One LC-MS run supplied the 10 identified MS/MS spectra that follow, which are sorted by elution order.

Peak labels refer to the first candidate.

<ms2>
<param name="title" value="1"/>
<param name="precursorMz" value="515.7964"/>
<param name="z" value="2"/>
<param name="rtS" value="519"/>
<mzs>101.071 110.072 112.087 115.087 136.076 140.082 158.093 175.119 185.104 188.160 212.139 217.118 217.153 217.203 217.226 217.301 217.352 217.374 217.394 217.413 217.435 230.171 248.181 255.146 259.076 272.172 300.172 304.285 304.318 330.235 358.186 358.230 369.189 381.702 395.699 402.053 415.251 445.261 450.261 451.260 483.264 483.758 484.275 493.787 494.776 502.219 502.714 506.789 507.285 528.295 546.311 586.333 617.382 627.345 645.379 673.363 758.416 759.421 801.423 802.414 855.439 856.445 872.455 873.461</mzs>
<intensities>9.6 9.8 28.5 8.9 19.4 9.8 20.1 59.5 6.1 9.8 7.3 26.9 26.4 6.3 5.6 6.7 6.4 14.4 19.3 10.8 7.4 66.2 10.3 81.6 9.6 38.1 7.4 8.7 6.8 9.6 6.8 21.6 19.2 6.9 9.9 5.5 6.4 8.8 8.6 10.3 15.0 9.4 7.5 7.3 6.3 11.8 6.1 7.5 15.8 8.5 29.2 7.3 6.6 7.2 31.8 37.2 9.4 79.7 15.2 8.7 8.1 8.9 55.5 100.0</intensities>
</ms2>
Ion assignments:
y1 +R 175.119
y2 +P 272.172
y5 +TVN 586.333
y6 +S 673.363
b1 +(tmt)-Q 358.230
b2 +S 445.261
b3 +T 546.311
b4 +V 645.379
b5 +N 759.421
y1-NH3 158.093
y2-NH3 255.146
y3-NH3 369.189
b3-H2O 528.295
a1 330.235
a4 617.382
precursor-H2O²⁺ 506.789
precursor-NH3²⁺ 507.285
Q immonium 101.071
R-NH3 immonium 112.087
tag ion 230.171
First choice: (tmt)-QSTVNPR
P(correct): 0.99
Precursor error: +1.2 ppm | Protein match: Elongator complex protein 2 (Elp2, Q496Z0)

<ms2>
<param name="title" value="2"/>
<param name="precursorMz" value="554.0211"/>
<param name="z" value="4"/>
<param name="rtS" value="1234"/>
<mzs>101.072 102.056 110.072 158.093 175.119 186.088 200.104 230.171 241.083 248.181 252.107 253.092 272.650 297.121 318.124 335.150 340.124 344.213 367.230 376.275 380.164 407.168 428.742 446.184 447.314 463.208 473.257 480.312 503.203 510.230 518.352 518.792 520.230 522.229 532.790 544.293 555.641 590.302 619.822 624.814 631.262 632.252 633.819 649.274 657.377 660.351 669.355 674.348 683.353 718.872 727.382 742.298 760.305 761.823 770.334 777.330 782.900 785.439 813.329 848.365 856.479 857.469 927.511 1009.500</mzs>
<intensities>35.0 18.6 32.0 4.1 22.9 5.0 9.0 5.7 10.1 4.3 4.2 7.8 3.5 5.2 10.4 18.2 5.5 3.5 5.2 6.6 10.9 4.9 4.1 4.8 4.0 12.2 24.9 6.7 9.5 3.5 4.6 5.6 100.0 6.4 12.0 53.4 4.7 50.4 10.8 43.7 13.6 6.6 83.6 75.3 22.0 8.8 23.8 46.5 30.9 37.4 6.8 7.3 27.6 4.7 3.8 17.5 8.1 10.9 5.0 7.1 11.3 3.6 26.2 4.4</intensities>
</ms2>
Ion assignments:
y1 +R 175.119
y2 +C(cam) 335.150
y3 +Q 463.208
y4 +G 520.230
y5 +E 649.274
y6 +Q 777.330
y7 +A 848.365
b1 +(tmt)-N 344.213
b2 +E 473.257
b3 +A 544.293
b4 +I 657.377
b5 +Q 785.439
b6 +A 856.479
b7 +A 927.511
b8²⁺ +H 532.790
b9²⁺ +D 590.302
b10²⁺ +S 633.819
b11²⁺ +V 683.353
b12²⁺ +A 718.872
b13²⁺ +Q 782.900
y1-NH3 158.093
y2-NH3 318.124
y3-NH3 446.184
y4-NH3 503.203
y4-NH3²⁺ 252.107
y5-H2O 631.262
y5-NH3 632.252
y6-NH3 760.305
y6-H2O²⁺ 380.164
y14-NH3²⁺ 770.334
b10-H2O²⁺ 624.814
b11-H2O²⁺ 674.348
int. GQ 186.088
int. QA 200.104
int. HD 253.092
int. HDS 340.124
Q immonium 101.072
E immonium 102.056
H immonium 110.072
tag ion 230.171
First choice: (tmt)-NEAIQAAHDSVAQEGQC(cam)R
P(correct): 0.99
Precursor error: +2.7 ppm | Protein match: Ubiquitin carboxyl-terminal hydrolase isozyme L1 (Uchl1, Q00981)

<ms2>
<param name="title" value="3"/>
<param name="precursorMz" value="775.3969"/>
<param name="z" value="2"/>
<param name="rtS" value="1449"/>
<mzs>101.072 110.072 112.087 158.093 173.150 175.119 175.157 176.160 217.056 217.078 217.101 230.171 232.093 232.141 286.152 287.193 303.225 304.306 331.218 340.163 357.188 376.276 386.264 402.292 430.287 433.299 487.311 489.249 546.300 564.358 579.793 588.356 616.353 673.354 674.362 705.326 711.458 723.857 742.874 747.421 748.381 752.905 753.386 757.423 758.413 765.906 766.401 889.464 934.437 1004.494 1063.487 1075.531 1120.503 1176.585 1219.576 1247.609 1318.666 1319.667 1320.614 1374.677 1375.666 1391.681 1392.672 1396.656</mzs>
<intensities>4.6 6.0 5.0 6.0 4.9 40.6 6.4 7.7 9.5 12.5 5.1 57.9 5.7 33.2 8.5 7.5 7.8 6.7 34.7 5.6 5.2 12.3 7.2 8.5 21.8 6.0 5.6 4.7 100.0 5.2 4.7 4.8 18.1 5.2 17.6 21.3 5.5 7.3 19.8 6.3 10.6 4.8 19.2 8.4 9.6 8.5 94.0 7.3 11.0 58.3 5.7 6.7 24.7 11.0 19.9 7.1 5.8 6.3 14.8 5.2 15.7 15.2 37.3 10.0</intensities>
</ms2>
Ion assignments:
y1 +R 175.119
y5 546.300
y8 +C(cam)LD 934.437
y9 +E 1063.487
y10 +G 1120.503
y11 +V 1219.576
b1 +(tmt)-T 331.218
b2 +V 430.287
b3 +G 487.311
b4 +E 616.353
b6 +C(cam)L 889.464
b7 +D 1004.494
b8 +A 1075.531
b9 +T 1176.585
b10 +A 1247.609
b11 +Q 1375.666
y1-NH3 158.093
y2-NH3 286.152
y3-NH3 357.188
a1 303.225
a2 402.292
a4 588.356
precursor-H2O²⁺ 766.401
Q immonium 101.072
R-NH3 immonium 112.087
tag ion 230.171
First choice: (tmt)-TVGEC(cam)LDATAQR
P(correct): 0.99
Precursor error: +1.5 ppm

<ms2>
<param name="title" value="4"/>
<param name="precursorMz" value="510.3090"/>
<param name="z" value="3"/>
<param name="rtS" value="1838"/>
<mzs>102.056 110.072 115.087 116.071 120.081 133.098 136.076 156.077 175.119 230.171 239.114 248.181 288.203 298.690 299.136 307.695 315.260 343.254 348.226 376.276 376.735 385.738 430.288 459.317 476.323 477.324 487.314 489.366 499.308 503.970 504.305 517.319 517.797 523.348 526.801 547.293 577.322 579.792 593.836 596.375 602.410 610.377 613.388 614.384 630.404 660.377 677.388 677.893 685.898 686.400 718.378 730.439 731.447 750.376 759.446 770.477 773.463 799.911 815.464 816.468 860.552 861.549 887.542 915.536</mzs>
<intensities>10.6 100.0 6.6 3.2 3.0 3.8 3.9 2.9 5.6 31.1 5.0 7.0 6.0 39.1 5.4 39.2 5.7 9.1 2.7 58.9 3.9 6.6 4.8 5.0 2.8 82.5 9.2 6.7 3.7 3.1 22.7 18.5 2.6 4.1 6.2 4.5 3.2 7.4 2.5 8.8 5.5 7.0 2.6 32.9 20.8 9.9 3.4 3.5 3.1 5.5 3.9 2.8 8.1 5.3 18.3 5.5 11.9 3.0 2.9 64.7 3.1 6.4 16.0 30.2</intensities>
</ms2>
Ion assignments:
y1 +K(tmt) 376.276
y2 +T 477.324
y3 +H 614.384
y3²⁺ 307.695
y5 +GV 770.477
y5²⁺ 385.738
y9²⁺ 593.836
b1 +(tmt)-L 343.254
b2 +S 430.288
b3 +S 517.319
b4 +L 630.404
b5 +E 759.446
b6 +G 816.468
b7 +V 915.536
b8²⁺ +H 526.801
b9²⁺ +T 577.322
y2-H2O 459.317
y3-H2O 596.375
y3-H2O²⁺ 298.690
y4-H2O²⁺ 348.226
y5-H2O²⁺ 376.735
b3-H2O 499.308
b8-H2O²⁺ 517.797
a1 315.260
a4 602.410
a5 731.447
a7 887.542
precursor-H2O³⁺ 504.305
int. HT 239.114
E immonium 102.056
H immonium 110.072
tag ion 230.171
First choice: (tmt)-LSSLEGVHTK(tmt)
P(correct): 0.99
Precursor error: +1.7 ppm | Protein match: Nischarin (Nisch, Q4G017)

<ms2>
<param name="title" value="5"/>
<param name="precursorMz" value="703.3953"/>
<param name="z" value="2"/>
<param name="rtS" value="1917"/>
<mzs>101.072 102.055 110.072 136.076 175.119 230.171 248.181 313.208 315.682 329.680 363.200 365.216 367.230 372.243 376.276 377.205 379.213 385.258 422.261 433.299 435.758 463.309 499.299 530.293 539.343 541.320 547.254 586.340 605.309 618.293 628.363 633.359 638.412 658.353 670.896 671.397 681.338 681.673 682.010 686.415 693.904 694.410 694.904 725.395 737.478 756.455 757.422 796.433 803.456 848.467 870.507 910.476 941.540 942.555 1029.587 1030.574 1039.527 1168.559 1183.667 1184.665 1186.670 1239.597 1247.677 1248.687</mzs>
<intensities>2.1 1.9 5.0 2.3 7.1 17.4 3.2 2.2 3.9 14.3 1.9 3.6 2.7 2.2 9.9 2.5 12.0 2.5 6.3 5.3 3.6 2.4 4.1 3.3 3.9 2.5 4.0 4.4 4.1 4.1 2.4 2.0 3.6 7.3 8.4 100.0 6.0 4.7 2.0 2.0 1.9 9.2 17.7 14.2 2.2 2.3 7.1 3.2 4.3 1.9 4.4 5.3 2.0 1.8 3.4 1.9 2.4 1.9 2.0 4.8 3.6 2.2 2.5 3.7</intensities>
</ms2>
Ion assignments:
y1 +K(tmt) 376.276
y2 +Y 539.343
y3 +V 638.412
y4 +V 737.478
y6 +YE 1029.587
b1 +(tmt)-M(ox) 377.205
b5-CH4SO 803.456
precursor-CH4SO²⁺ 671.397
E immonium 102.055
Y immonium 136.076
tag ion 230.171
First choice: (tmt)-M(ox)YEVVYK(tmt)
P(correct): 0.90
Precursor error: +2.3 ppm | Protein match: Prenylcysteine oxidase 1 (Pcyox1, Q99ML5)

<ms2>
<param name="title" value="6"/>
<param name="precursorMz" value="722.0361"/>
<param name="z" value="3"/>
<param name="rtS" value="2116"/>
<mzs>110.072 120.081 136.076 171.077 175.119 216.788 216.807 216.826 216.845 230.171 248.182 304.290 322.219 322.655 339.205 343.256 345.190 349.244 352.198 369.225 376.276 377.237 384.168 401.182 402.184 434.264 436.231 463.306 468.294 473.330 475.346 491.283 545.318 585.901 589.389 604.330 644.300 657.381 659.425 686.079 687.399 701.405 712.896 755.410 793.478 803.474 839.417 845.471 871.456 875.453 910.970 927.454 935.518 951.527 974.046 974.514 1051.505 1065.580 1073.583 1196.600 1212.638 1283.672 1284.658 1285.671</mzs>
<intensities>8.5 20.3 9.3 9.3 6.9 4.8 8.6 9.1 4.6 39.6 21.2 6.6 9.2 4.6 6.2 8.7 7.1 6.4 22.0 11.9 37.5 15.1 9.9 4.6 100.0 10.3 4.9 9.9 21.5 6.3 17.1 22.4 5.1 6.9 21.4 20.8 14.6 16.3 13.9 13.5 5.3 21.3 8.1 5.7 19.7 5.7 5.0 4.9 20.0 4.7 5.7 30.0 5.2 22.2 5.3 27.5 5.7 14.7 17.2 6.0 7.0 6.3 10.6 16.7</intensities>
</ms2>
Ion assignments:
y1 +K(tmt) 376.276
y2 +S 463.306
y4 +PV 659.425
y6 +GS 803.474
b5 839.417
b7-H2O 1051.505
Y immonium 136.076
tag ion 230.171
First choice: (tmt)-EYGPYETYEGSPVSK(tmt)
P(correct): 0.90
Precursor error: +4.0 ppm | Protein match: Ribonucleoside-diphosphate reductase (Rrm1, A0A8I5Y915)
Another precursor seems to contribute: (tmt)-FNPVTGEVPPR/2 at m/z 721.40, with y1 175.119, y3 369.225, y4 468.294, b2 491.283, b4 687.399, b6 845.471, y9 951.527, b7 974.514, b8 1073.583

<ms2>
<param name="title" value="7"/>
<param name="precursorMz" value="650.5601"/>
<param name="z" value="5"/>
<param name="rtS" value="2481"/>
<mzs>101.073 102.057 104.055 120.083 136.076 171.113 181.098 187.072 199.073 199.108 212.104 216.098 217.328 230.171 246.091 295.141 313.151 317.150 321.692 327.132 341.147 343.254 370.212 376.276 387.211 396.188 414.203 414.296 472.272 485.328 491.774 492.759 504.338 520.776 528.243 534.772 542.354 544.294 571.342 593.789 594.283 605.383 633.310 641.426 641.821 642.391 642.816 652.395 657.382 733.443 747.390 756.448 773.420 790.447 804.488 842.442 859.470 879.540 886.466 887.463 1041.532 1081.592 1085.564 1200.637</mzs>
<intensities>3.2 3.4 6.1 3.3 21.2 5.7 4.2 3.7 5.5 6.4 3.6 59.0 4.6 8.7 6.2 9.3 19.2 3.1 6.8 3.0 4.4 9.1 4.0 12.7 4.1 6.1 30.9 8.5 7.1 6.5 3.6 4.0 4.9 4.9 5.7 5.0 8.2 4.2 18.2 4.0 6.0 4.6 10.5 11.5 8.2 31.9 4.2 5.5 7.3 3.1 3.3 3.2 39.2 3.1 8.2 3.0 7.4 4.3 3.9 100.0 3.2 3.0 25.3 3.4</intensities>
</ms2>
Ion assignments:
y1 +K(tmt) 376.276
y2 +Q 504.338
y3 +T 605.383
y5 +GA 733.443
b2 +(tmt)-AI 414.296
b3 +Q 542.354
b4 +V 641.426
b5 +Y 804.488
b7 +YN 1081.592
E immonium 102.057
M immonium 104.055
Y immonium 136.076
tag ion 230.171
First choice: (tmt)-AIQVYYNPDQPPK(tmt)PGM(ox)IEGATQK(tmt)
P(correct): 0.90
Precursor error: +3.7 ppm | Protein match: Fibrinogen gamma chain (Fgg, P02680)

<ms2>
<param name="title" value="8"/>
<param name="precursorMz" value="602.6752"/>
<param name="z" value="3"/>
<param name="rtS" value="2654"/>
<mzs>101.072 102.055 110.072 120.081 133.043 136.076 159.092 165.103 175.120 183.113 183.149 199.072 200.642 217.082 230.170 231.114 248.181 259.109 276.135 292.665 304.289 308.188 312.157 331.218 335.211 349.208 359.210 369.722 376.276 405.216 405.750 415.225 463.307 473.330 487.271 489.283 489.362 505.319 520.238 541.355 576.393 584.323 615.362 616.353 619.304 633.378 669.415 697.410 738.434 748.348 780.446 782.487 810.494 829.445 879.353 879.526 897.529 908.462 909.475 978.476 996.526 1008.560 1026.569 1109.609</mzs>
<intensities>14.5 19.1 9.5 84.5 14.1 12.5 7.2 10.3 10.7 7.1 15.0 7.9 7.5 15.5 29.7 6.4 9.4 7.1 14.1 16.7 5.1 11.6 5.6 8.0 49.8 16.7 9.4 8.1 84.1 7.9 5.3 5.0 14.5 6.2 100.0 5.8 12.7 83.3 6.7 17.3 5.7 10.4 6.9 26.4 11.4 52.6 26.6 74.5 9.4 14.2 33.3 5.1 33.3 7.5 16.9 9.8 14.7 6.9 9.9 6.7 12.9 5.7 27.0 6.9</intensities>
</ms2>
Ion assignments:
y1 +K(tmt) 376.276
y2 +E 505.319
y3 +Q 633.378
y4 +F 780.446
y6 +SE 996.526
y7 +L 1109.609
b1 +(tmt)-E 359.210
b2 +Q 487.271
b3 +P 584.323
b4 +I 697.410
b5 +L 810.494
b6 +S 897.529
b7 +E 1026.569
y3-H2O 615.362
y3-NH3 616.353
y3-H2O²⁺ 308.188
b6-H2O 879.526
b7-H2O 1008.560
a1 331.218
a4 669.415
int. SE-H2O 199.072
int. SE 217.082
int. FQ 276.135
Q immonium 101.072
E immonium 102.055
F immonium 120.081
tag ion 230.170
First choice: (tmt)-EQPILSEFQEK(tmt)
P(correct): 0.99
Precursor error: +3.4 ppm

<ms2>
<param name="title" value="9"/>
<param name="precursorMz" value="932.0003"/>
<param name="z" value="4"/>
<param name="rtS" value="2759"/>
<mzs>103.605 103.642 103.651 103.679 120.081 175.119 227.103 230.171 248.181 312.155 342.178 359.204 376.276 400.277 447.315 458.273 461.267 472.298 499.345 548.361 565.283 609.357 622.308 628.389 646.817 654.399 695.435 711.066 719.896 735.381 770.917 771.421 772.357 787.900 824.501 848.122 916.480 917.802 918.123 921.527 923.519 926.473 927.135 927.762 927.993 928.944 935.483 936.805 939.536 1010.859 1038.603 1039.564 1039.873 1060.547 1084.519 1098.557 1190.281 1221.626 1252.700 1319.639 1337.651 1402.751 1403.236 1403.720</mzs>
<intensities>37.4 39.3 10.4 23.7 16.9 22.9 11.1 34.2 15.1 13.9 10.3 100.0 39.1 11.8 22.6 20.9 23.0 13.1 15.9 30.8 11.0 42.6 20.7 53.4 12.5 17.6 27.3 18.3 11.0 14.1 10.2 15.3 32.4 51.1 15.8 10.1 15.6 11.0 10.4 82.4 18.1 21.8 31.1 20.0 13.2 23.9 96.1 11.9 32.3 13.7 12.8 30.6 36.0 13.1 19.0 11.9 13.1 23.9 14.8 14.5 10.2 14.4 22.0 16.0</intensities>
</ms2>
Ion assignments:
y1 +K(tmt) 376.276
y2 +A 447.315
y3 +T 548.361
y4 +F 695.435
y6 +PE 921.527
y6²⁺ 461.267
b2 +(tmt)-EI 472.298
b3 +H 609.357
b7²⁺ 654.399
b15³⁺ 711.066
b18³⁺ +TFY 848.122
b20³⁺ +FD 935.483
b22³⁺ +PE 1010.859
F immonium 120.081
tag ion 230.171
First choice: (tmt)-EIHPPFK(tmt)PATGRPEDTFYFDPEFTAK(tmt)
P(correct): 0.90
Precursor error: +4.7 ppm | Protein match: Ribosomal protein S6 kinase (Rps6ka3, A0A8I6AR08)

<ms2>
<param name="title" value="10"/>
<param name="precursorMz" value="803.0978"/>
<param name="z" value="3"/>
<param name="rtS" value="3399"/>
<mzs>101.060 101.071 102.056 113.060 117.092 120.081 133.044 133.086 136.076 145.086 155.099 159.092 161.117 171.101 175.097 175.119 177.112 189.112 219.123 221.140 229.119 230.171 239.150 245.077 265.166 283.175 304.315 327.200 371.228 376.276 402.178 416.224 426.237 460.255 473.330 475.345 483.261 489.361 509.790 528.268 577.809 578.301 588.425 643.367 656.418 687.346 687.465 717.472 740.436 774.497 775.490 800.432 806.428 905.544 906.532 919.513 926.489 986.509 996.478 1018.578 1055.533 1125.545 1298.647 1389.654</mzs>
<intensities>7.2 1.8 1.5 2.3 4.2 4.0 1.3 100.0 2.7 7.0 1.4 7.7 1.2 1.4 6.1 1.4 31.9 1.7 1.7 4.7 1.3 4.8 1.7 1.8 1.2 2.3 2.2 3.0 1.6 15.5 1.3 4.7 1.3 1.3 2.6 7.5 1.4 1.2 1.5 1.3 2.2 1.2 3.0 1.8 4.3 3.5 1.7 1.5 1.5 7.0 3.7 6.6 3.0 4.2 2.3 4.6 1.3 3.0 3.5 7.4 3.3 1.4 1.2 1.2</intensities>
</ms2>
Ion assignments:
y1 +K(tmt) 376.276
y2 +V 475.345
y3 +L 588.425
y4 +E 717.472
y5 +G 774.497
y6 +M 905.544
b4 687.346
b5 +I 800.432
b6 +W 986.509
b10 1389.654
b7-H2O 1055.533
E immonium 102.056
C(cam) immonium 133.044
W immonium 159.092
tag ion 230.171
First choice: (tmt)-ENVDIWSVGC(cam)IMGELVK(tmt)
P(correct): 0.99
Precursor error: +0.9 ppm | Protein match: Mitogen-activated protein kinase 9 (Mapk9, P49186)

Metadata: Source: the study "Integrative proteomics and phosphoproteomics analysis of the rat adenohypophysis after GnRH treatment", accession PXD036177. The sample was taken from Rattus norvegicus. Experimental condition: material: adenohypophysis; multiplexed conditions: negative control and GnRH (gonadorelin) treated. Protein cleavage by trypsin. The measurements used Q Exactive HF as the mass spectrometer and HCD for fragmentation.